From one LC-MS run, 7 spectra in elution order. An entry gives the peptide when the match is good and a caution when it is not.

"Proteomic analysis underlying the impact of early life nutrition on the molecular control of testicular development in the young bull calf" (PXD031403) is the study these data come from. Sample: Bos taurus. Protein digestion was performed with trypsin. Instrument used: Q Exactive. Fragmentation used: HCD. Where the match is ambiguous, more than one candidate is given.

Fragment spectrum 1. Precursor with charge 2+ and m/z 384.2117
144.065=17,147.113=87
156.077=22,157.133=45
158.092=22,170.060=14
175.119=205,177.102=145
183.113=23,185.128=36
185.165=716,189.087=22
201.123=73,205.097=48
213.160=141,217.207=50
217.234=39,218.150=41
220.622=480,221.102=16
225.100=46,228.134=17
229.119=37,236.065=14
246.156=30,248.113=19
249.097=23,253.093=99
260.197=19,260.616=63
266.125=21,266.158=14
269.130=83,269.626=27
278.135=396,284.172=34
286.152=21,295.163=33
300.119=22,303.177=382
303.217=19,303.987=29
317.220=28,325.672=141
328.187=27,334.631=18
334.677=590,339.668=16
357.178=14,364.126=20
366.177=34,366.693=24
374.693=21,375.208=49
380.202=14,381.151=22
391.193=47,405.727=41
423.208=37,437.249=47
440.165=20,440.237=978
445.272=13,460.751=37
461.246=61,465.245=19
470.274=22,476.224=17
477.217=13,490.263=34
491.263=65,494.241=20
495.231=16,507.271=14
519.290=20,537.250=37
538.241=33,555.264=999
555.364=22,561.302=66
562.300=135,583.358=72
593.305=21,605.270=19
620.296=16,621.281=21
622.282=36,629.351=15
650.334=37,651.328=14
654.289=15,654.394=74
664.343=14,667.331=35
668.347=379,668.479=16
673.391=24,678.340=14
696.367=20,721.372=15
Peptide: VLDHGAR, near certain
PTMs: none; Specificity: one end was not made by the enzyme
Ions assigned: y1-NH3 = 158.092, y1 = 175.119, a2 = 185.165, internal LD-CO = 201.123, b2 = 213.160, y4^2 = 220.622, internal DH-CO = 225.100, internal LD = 229.119, y2 = 246.156, internal DH = 253.093, internal HGA = 266.125, y5-H2O^2 = 269.130, y5^2 = 278.135, y3-NH3 = 286.152, y3 = 303.177, y6-H2O^2 = 325.672, b3 = 328.187, y6^2 = 334.677, internal LDH = 366.177, prec-H2O^2 = 375.208, internal DHGA = 381.151, y4-NH3 = 423.208, a4 = 437.249, y4 = 440.237, b4 = 465.245, y5-H2O = 537.250, y5-NH3 = 538.241, y5 = 555.264, b6 = 593.305, y6-H2O = 650.334, y6 = 668.347

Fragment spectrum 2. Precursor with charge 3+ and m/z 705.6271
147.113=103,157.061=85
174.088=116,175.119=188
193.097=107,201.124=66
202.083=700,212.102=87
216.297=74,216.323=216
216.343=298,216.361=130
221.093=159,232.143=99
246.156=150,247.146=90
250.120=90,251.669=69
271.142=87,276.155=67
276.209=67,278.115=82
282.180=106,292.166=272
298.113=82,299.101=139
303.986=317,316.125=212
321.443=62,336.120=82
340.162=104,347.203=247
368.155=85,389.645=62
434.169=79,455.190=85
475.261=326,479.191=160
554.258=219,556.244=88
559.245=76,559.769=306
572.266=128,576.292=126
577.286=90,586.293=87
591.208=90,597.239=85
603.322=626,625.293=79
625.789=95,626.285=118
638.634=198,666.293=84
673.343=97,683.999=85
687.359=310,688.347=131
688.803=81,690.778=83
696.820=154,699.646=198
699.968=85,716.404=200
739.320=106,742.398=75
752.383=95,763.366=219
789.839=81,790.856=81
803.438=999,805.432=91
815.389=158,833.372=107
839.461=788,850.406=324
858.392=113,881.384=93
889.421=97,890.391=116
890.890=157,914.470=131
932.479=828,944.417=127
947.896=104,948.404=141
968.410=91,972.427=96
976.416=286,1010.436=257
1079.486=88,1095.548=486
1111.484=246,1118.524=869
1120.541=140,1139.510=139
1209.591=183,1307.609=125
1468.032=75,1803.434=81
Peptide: YGDGGSTFQ(+0.98)STTGHC(+57.02)VHM(+15.99)R, toss-up
Ions assigned: y1 = 175.119, a2 = 193.097, b2 = 221.093, b3 = 336.120, b14-NH3^2 = 690.778, y12^2 = 739.320, y13^2 = 789.839, y14^2 = 833.372, y16-H2O^2 = 881.384, y16^2 = 890.391, y16^2 13C = 890.890, y17^2 = 947.896, y17^2 13C = 948.404, y18^2 = 976.416

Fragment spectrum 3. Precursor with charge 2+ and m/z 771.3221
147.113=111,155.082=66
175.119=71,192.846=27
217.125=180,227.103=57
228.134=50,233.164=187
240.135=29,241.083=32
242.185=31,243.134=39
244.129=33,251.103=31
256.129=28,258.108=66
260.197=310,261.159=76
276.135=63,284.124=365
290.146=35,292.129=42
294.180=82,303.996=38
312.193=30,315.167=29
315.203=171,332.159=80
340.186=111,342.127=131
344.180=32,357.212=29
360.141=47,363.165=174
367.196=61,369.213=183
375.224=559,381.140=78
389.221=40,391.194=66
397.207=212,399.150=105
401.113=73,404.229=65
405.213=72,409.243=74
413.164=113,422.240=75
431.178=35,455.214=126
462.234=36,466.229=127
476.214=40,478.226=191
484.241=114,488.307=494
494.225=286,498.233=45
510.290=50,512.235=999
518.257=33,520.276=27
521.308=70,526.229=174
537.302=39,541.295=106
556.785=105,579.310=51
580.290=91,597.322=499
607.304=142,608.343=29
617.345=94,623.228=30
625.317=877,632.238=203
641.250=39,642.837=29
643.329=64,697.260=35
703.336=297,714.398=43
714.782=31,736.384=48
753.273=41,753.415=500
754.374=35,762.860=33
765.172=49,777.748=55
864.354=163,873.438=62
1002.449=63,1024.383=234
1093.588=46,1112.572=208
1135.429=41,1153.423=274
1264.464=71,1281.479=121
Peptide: LFQEC(+57.02)C(+57.02)PQ(+0.98)STDR, near certain
PTMs: carbamidomethylation on C5, carbamidomethylation on C6 and deamidation on Q8
Ions assigned: y1 = 175.119, a2 = 233.164, b2 = 261.159, y2 = 290.146, b3 = 389.221, y3 = 391.194, y4 = 478.226, b4 = 518.257, y10-H2O^2 = 632.238, y10^2 = 641.250, y11^2 = 714.782, y7 = 864.354, y8 = 1024.383, y9-H2O = 1135.429, y9 = 1153.423, y10-NH3 = 1264.464, y10 = 1281.479

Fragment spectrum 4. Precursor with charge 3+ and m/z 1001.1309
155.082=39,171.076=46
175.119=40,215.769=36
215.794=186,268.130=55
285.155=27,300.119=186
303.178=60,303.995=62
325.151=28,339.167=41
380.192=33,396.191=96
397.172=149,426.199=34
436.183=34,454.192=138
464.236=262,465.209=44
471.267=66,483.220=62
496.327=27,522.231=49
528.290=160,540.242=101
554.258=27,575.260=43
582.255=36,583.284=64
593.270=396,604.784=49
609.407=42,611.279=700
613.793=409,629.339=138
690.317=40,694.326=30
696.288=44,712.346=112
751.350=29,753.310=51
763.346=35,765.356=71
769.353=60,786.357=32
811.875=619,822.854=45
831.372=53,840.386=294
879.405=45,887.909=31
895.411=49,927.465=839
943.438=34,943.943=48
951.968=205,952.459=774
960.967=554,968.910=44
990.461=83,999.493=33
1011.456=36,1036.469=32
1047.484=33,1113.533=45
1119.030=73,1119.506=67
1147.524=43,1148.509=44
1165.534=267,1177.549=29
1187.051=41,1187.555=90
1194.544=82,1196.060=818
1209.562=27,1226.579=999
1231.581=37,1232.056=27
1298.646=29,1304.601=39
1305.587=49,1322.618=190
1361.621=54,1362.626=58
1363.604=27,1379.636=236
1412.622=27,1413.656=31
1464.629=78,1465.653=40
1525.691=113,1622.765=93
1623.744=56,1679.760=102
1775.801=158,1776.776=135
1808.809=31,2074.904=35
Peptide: GPP(+15.99)GASGAPGPQGFQGPP(+15.99)GEP(+15.99)GEP(+15.99)GQTGPAGAR, likely or GP(+15.99)PGASGAPGPQGFQGPP(+15.99)GEP(+15.99)GEP(+15.99)GQTGPAGAR, long shot
The peaks do not settle the modification site.
Ions assigned, assuming the first: b2 = 155.082, internal P(+15.99)G = 171.076, y1 = 175.119, b3 = 268.130, internal P(+15.99)GE = 300.119, y3 = 303.178, b4 = 325.151, internal PP(+15.99)GA = 339.167, internal PGPQ = 380.192, b5 = 396.191, internal PP(+15.99)GE = 397.172, internal PP(+15.99)GAS = 426.199, y10^2 = 464.236, b6-H2O = 465.209, y5 = 471.267, b6 = 483.220, b7-H2O = 522.231, y6 = 528.290, b7 = 540.242, internal P(+15.99)GQTGP = 554.258, a8 = 583.284, b8-H2O = 593.270, y13-H2O^2 = 604.784, b8 = 611.279, y13^2 = 613.793, y7 = 629.339, b9-H2O = 690.317, y16^2 = 763.346, b10 = 765.356, y17^2 = 811.875, y18-H2O^2 = 831.372, y18^2 = 840.386, y19-H2O^2 = 895.411, y10 = 927.465, b12 = 990.461, b13 = 1047.484, y12 = 1113.533, y23^2 = 1119.030, y24^2 = 1147.524, y25-H2O^2 = 1187.051, y25-H2O^2 13C = 1187.555, b14 = 1194.544, y25^2 = 1196.060, y13-NH3 = 1209.562, y13 = 1226.579, y26^2 = 1231.581, b15-H2O = 1304.601, b15-NH3 = 1305.587, b15 = 1322.618, b16-H2O = 1361.621, b16-H2O 13C = 1362.626, b16 = 1379.636, y16 = 1525.691, y18 = 1679.760, b20 = 1775.801, b23 = 2074.904

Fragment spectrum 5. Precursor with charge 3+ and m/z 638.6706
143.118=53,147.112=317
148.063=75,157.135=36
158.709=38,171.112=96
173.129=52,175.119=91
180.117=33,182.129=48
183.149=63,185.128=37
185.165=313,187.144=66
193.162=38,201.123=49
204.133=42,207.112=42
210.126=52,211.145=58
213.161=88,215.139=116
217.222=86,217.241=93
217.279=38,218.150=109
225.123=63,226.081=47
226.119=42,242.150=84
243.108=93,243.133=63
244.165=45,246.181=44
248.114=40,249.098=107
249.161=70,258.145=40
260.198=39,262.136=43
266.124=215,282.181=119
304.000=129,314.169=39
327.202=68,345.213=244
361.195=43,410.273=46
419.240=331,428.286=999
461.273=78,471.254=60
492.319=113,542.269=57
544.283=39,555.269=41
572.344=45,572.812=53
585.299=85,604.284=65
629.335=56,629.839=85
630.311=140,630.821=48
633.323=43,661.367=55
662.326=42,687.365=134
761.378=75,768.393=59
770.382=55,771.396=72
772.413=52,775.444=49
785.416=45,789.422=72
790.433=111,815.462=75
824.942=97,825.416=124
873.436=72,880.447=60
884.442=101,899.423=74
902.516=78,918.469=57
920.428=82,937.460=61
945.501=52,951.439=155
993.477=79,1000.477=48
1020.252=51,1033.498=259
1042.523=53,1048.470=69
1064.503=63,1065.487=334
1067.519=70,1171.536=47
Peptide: HQLYIDETVKN(+0.98)NIPTK, very likely or HQLYIDETVKNN(+0.98)IPTK, long shot
The peaks do not settle the modification site.
PTMs: deamidation on N11
Ions assigned, assuming the first: y1 = 147.112, b2-H2O = 248.114, b2-NH3 = 249.098, b2 = 266.124, y3-H2O = 327.202, y3 = 345.213, b3-H2O = 361.195, internal KN(+0.98)NI = 471.254, b4 = 542.269, y5 = 572.344, y10^2 = 572.812, y6 = 687.365, y13^2 = 768.393, b6 = 770.382, y7 = 815.462, y14^2 = 824.942, b14-NH3^2 = 825.416, y15-NH3^2 = 880.447, b15^2 = 884.442, b7 = 899.423, b8 = 1000.477

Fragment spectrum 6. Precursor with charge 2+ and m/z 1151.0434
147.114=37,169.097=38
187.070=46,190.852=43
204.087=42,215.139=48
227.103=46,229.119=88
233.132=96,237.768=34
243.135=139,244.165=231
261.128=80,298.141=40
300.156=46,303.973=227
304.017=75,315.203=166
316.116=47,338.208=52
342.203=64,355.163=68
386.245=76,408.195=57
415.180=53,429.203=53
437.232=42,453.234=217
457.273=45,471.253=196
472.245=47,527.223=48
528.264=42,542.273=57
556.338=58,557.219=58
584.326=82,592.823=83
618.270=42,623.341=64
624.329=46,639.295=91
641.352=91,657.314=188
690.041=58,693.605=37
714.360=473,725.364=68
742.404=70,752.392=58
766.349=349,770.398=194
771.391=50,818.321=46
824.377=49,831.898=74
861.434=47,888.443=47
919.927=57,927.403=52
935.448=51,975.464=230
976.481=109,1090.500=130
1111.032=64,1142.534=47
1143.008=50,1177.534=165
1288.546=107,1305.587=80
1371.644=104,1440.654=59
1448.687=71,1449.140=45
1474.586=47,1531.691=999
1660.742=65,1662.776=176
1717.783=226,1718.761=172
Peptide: ELLDLGEPEQSN(+0.98)GGFPC(+57.02)AAAPK, near certain
PTMs: deamidation on N12 and carbamidomethylation on C17
Ions assigned: y1 = 147.114, internal AP = 169.097, internal GE = 187.070, a2 = 215.139, internal EP = 227.103, internal LD = 229.119, b2 = 243.135, y2 = 244.165, internal LGE = 300.156, y3 = 315.203, b3-H2O = 338.208, internal LLD = 342.203, internal PEQ = 355.163, y4 = 386.245, b4-H2O = 453.234, y5 = 457.273, b4 = 471.253, a5 = 556.338, internal PEQSN(+0.98) = 557.219, b5 = 584.326, b6-H2O = 623.341, b6 = 641.352, y7 = 714.360, a7 = 742.404, b7-H2O = 752.392, y15^2 = 766.349, b7 = 770.398, y8 = 861.434, y10 = 975.464, y11 = 1090.500, prec-NH3^2 = 1142.534, y12 = 1177.534, y13-NH3 = 1288.546, y13 = 1305.587, b14 = 1440.654, y15 = 1531.691, y16 = 1660.742

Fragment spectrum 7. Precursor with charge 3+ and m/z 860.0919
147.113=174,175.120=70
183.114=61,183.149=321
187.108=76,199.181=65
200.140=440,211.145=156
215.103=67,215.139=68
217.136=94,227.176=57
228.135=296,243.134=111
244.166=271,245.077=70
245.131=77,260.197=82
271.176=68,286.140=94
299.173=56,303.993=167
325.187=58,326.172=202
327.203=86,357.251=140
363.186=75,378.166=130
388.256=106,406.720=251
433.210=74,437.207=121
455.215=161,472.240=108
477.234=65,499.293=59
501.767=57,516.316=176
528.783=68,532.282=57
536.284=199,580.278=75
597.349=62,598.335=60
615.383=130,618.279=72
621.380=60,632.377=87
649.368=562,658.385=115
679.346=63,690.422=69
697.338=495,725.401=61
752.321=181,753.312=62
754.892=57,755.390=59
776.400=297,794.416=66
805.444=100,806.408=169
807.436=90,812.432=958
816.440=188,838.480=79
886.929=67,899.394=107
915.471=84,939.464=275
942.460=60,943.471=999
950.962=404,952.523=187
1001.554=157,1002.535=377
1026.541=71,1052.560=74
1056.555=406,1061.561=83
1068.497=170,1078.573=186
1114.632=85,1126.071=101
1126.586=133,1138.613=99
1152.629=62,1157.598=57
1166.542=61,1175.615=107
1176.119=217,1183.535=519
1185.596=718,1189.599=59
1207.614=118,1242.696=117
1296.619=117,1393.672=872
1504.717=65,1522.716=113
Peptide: HGLEVIYMIEPIDEYC(+57.02)VQ(+0.98)QLK, long shot
Ions assigned: y1 = 147.113, internal PI-CO = 183.149, internal PI = 211.145, internal LE-CO = 215.139, internal MI-CO = 217.136, internal LE = 243.134, internal DE = 245.077, internal MI = 245.131, y2 = 260.197, b6^2 = 325.187, internal PID = 326.172, y3 = 388.256, b7^2 = 406.720, internal EPID = 455.215, b8^2 = 472.240, b9^2 = 528.783, b5 = 536.284, internal PIDEY = 618.279, b6 = 649.368, y11^2 = 697.338, y6 = 776.400, b7-H2O = 794.416, b7 = 812.432, a8 = 915.471, y7 = 939.464, b8 = 943.471, b9 = 1056.555, y8 = 1068.497, a10 = 1157.598, y9 = 1183.535, b10 = 1185.596, y10 = 1296.619, y11 = 1393.672, y12 = 1522.716